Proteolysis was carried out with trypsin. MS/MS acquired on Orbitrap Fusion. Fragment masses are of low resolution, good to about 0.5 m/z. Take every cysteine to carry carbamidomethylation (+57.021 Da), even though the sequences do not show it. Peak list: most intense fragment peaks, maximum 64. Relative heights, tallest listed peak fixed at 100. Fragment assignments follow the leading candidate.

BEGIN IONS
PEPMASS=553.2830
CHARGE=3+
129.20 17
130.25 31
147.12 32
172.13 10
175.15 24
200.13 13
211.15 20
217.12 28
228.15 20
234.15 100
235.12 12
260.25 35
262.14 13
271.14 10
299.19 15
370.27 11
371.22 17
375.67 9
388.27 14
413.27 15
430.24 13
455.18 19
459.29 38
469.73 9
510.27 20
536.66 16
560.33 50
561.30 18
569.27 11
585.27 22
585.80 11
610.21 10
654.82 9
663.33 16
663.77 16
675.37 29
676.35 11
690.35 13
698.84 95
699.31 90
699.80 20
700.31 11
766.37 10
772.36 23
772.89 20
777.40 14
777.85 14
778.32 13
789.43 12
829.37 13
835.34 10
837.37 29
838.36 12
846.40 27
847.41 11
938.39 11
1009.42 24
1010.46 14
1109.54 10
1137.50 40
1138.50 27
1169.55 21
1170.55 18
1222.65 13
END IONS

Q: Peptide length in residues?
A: A total of 15 residues.

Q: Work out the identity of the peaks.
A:
y1 147.12
a2 234.15
y2 260.25
b2 262.14
y3-H2O 370.27
y3-NH3 371.22
y3 388.27
y4 459.29
y10++ 536.66
y5 560.33
y5 isotope 561.30
b5-NH3 569.27
y11++ 585.27
y12++ 663.33
y6 675.37
y6 isotope 676.35
y13++ 698.84
y14++ 772.89
y7 789.43
y8-NH3 829.37
y8 846.40
y8 isotope 847.41
y11 1169.55
y11 isotope 1170.55

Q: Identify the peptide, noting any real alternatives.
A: NFARPPEGNDTAQIK 99%